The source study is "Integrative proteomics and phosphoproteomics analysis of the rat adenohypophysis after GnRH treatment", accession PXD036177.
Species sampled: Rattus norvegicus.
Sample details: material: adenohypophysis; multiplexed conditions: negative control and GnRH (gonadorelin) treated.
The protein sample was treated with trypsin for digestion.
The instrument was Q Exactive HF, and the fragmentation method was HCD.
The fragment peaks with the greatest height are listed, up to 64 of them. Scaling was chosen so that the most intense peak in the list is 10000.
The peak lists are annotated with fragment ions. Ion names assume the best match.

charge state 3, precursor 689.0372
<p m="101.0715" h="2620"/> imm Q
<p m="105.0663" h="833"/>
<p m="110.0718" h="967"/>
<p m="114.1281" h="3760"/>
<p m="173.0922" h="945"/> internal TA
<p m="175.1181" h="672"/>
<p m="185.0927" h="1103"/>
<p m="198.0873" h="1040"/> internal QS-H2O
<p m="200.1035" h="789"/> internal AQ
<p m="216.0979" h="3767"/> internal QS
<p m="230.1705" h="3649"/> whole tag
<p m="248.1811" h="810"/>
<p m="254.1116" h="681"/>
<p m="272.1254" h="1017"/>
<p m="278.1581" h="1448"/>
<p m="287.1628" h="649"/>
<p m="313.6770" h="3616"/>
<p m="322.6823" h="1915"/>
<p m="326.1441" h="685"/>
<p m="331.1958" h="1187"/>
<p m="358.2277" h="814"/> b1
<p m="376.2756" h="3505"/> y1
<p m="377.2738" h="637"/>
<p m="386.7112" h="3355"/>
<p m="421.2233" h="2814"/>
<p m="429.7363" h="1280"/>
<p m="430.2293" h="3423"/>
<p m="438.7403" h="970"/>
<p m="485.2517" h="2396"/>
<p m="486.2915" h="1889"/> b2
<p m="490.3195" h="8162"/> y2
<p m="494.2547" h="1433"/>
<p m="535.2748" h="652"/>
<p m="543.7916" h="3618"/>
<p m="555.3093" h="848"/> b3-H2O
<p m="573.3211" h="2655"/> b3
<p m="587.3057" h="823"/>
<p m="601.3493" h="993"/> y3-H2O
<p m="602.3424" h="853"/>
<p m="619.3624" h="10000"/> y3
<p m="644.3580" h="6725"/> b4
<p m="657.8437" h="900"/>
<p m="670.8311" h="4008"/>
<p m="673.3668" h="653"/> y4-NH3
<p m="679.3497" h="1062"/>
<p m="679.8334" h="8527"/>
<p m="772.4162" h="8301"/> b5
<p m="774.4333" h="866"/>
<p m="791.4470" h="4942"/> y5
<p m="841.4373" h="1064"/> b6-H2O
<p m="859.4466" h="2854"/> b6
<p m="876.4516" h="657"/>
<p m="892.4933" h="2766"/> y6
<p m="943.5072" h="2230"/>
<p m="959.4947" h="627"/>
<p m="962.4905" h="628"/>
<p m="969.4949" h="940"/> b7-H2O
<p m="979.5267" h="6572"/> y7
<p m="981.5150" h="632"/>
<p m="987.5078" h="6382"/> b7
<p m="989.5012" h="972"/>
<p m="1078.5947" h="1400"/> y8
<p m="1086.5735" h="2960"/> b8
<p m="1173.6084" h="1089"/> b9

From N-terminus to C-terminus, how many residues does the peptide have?
Residues: 15.

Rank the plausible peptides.
- (tmt)-QQSAQSQVSTTAENK(tmt) - 0.99